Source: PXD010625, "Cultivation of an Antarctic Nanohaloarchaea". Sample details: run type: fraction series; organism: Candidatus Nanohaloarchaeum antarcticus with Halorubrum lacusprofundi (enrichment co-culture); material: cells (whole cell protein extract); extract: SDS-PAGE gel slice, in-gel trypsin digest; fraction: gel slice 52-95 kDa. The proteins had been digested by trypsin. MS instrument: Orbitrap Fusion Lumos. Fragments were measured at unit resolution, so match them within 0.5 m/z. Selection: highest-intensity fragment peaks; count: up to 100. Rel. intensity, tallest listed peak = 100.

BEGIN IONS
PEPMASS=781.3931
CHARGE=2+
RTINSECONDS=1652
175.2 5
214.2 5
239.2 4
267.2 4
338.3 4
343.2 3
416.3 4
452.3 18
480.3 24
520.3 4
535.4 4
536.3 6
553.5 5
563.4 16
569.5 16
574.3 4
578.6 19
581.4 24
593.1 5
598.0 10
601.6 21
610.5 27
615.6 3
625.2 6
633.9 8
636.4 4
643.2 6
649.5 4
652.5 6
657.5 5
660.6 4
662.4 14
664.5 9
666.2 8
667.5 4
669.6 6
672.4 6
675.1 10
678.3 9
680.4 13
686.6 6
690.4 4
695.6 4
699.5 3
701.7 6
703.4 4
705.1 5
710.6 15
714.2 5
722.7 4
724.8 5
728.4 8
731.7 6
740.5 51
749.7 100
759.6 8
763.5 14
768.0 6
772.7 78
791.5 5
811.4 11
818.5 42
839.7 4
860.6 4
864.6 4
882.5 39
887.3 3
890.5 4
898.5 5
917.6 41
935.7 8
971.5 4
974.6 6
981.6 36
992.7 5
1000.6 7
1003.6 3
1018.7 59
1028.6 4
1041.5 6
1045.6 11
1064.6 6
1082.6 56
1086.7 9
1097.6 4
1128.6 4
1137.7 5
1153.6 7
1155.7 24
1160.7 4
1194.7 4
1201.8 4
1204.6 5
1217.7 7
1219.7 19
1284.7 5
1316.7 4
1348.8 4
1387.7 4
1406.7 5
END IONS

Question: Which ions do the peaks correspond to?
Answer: 175.2 = y1, 214.2 = b3, 343.2 = b4, 416.3 = y4, 452.3 = a5, 480.3 = b5, 563.4 = y5 or b6-H2O, 581.4 = b6, 601.6 = y11-H2O++, 610.5 = y11++, 662.4 = b7-H2O, 664.5 = y6, 675.1 = y12++, 680.4 = b7, 710.6 = y13++, 772.7 = p-H2O++, 811.4 = y7, 882.5 = y8, 898.5 = b9, 971.5 = a10, 981.6 = y9, 1064.6 = y10-H2O, 1082.6 = y10, 1128.6 = b11-H2O, 1217.7 = b12, 1219.7 = y11, 1316.7 = b13, 1348.8 = y12, 1387.7 = b14

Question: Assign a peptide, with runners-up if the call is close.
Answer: AAAEHTVAM(+15.99)TFAVAR [99%]

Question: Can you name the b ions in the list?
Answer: b3, b4, b5, b6, b7, b9, b12, b13 and b14.

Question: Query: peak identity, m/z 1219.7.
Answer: The peak at m/z 1219.7 is the ion y11, which here means the last 11 residues (HTVAMTFAVAR), charge 1+.

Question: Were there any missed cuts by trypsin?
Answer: No.